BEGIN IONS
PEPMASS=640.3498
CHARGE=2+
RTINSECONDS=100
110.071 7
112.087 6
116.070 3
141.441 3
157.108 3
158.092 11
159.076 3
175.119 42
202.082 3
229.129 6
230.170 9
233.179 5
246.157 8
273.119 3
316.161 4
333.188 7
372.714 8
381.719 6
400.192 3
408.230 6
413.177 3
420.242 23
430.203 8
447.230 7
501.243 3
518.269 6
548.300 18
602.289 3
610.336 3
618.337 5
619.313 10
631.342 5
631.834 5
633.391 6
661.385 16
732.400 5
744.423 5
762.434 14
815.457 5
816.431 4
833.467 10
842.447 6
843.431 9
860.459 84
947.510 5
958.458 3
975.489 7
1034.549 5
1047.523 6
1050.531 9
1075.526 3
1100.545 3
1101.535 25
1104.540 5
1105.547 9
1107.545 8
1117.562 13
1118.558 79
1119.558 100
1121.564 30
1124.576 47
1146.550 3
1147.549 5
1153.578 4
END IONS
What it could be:
1) [TMTpro]-DQLTANSAR: 99%
Elemental formula: C46[13C]7H91N15[15N]2O19; Theoretical neutral mass: 1278.6853 Da; Share of listed intensity explained: 45%; Bonds covered: 8 of 8; From protein: Glial fibrillary acidic protein (GFAP, P14136); Position in protein: 128-136; Species: Homo sapiens; Peptide ends: one end was not made by the enzyme; Order not fixed by the main ion series: none
Fragment ions: y1 at 175.119, y2 at 246.157, y3 at 333.188, y4 at 447.230, y5 at 518.269, y6 at 619.313, y7 at 732.400, y8 at 860.459, b1 at 420.242, b2 at 548.300, b3 at 661.385, b4 at 762.434, b5 at 833.467, b6 at 947.510, b7 at 1034.549, y1-H2O at 157.108, y1-NH3 at 158.092, y2-NH3 at 229.129, y3-NH3 at 316.161, y4-NH3 at 430.203, y5-NH3 at 501.243, y6-NH3 at 602.289, y8-H2O at 842.447, y8-NH3 at 843.431, b4-H2O at 744.423, b5-H2O at 815.457, a3 at 633.391, prec-H2O++ at 631.342, prec-NH3++ at 631.834, internal SA at 159.076, internal NS at 202.082, internal ANS at 273.119, imm R-NH3 at 112.087

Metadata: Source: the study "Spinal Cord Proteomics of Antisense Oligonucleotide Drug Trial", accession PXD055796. Derived from Homo sapiens. Post-mortem spinal cord tissue from C9orf72 ALS patients treated with the antisense oligonucleotide BIIB078, untreated C9orf72 ALS cases and controls was profiled by global proteomics to assess target engagement and proteome changes. Samples were TMT-multiplexed in two batches, each fractionated offline by high-pH reversed-phase chromatography. Sample details: run type: fraction series; material: spinal cord tissue; extract: high-pH reversed-phase peptide fraction; fraction: 55. The digestion used trypsin. Peptides were fragmented with HCD and the spectra were recorded on Orbitrap Astral.